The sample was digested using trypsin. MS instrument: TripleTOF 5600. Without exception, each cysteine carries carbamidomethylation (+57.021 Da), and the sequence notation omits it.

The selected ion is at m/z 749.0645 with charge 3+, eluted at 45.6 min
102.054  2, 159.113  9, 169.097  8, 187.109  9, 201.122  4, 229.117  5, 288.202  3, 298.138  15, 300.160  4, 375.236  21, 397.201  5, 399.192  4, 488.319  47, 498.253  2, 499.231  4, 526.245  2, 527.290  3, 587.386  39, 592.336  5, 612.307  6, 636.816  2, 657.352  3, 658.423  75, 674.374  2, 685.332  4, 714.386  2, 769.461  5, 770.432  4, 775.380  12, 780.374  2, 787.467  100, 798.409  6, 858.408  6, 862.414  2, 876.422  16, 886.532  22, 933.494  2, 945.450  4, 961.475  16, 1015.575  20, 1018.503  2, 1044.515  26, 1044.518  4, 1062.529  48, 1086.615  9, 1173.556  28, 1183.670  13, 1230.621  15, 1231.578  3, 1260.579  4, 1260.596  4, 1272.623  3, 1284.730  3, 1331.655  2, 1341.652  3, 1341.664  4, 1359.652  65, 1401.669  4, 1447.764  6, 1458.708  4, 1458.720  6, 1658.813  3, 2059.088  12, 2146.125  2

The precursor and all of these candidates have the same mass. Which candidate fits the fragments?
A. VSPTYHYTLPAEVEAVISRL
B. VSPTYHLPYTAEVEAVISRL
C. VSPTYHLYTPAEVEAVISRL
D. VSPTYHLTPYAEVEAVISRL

C

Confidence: secure, 99%
Peak labels: 102.05 immonium E, 159.11 a2, 169.10 b2-H2O, 187.11 b2, 201.12 IS internal, 229.12 EV internal, 288.20 y2, 298.14 PAE internal, 375.24 y3, 488.32 y4, 499.23 PTYH internal, 587.39 y5, 592.34 y11²⁺, 658.42 y6, 685.33 b6, 769.46 y7-H2O, 770.43 y7-NH3, 775.38 PTYHLY internal, 787.47 y7, 798.41 b7, 886.53 y8, 961.48 b8, 1015.58 y9, 1044.52 b9-H2O, 1062.53 b9, 1086.62 y10, 1183.67 y11, 1230.62 b11, 1284.73 y12, 1331.66 a12, 1341.65 b12-H2O, 1359.65 b12, 1447.76 y13, 1458.72 b13, 1658.81 b15, 2059.09 y18, 2146.13 y19